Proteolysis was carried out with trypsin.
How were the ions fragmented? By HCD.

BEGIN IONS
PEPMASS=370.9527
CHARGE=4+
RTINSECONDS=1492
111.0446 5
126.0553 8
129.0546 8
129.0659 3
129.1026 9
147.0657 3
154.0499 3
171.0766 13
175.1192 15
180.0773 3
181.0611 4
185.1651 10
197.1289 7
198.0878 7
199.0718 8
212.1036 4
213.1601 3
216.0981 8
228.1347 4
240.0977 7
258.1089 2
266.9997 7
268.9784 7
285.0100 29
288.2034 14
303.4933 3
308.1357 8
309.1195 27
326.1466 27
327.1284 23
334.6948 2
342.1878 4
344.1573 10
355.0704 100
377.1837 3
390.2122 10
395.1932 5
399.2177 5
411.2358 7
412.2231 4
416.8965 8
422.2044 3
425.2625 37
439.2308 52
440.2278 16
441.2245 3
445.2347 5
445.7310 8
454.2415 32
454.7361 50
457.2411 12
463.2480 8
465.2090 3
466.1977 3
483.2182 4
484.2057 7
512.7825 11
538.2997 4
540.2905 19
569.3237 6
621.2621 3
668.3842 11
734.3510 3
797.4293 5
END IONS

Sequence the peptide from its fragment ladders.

Precursor at m/z 370.9527 and 4+, hence neutral mass 1479.782 Da.

The y series is read from the C-terminus and starts from water plus a proton (19.018):
y1 175.1192: +156.1014 = R
y2 288.2034: +113.0842 = L/I
y3 425.2625: +137.0591 = H
y4 540.2905: +115.0280 = D
y5 668.3842: +128.0937 = K
y6 797.4293: +129.0451 = E
Remainder from the last y ion to MH+: 683.36 = a stretch of undetermined residues

b ions, from the N-terminus, starting at a proton (1.007):
b2 216.0981: +215.0908 = a mass that would fit N + T, or Q + S
b3 344.1573: +128.0592 = Q
b4 457.2411: +113.0838 = L/I

b 457.2411 plus y 797.4293 differs from the neutral mass plus two protons by 227.13 = a mass that would fit A + R, or L/I + N, or Q + V

Reading, N- to C-terminus: <gap 215.0908>QL<gap 227.13>EKDHLR (unresolved stretches are given as masses). I and L are not distinguished.

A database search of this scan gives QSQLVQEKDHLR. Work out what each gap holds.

215.0908: QS, 215.091 by calculation
227.13: VQ, 227.127 by calculation
The peptide's calculated mass is 1479.779 Da.

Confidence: high, 99%
Peak identities: {"y1": 175.12, "y2": 288.20, "y3": 425.26, "y4": 540.29, "y5": 668.38, "y5²⁺": 334.69, "y6": 797.43, "y6²⁺": 399.22, "y7²⁺": 463.25, "y8²⁺": 512.78, "y8³⁺": 342.19, "y9²⁺": 569.32, "b2": 216.10, "b3": 344.16, "b4": 457.24, "y6-H2O²⁺": 390.21, "y7-H2O²⁺": 454.24, "y7-NH3²⁺": 454.74, "b2-H2O": 198.09, "b2-NH3": 199.07, "b3-H2O": 326.15, "b3-NH3": 327.13, "b4-H2O": 439.23, "b5-H2O": 538.30, "internal LV-CO": 185.17, "internal LV": 213.16, "internal VQ": 228.13, "internal QE-H2O": 240.10, "internal QE": 258.11}